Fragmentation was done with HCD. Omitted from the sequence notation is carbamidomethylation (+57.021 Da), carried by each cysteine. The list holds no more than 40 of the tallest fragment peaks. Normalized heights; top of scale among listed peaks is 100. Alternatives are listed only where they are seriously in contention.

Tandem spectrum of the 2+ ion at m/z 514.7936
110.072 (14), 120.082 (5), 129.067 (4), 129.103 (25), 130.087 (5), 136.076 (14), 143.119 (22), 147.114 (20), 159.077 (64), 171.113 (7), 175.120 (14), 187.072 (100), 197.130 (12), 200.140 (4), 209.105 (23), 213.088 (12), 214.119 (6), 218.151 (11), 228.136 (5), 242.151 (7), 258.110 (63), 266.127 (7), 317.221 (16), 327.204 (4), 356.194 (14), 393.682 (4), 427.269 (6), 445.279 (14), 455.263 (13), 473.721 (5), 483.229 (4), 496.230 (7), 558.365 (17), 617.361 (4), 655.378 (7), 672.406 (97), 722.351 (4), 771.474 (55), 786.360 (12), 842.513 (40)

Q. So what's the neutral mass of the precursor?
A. 1027.573 Da, which is the difference m/z − 1.00728 multiplied by 2.

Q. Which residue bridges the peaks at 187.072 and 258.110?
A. They sit 71.038 apart, and that matches alanine (A) (residue mass 71.037).

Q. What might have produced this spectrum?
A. DAAVNLQVAK
Certainty: confident

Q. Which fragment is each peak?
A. 129.103 -> y1-18 | 130.087 -> y1-17 | 143.119 -> internal AV-28 | 147.114 -> y1 | 159.077 -> a2 | 171.113 -> internal AV | 187.072 -> b2 | 200.140 -> y2-18 | 214.119 -> internal VN | 218.151 -> y2 | 228.136 -> internal NL | 242.151 -> internal LQ | 258.110 -> b3 | 317.221 -> y3 | 327.204 -> internal VNL | 356.194 -> internal NLQ | 427.269 -> y4-18 | 445.279 -> y4 | 455.263 -> internal VNLQ | 558.365 -> y5 | 655.378 -> y6-17 | 672.406 -> y6 | 771.474 -> y7 | 842.513 -> y8

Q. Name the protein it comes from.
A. Secretoglobin family 1D member 4 (SCGB1D4, Q6XE38), residues 39 to 48.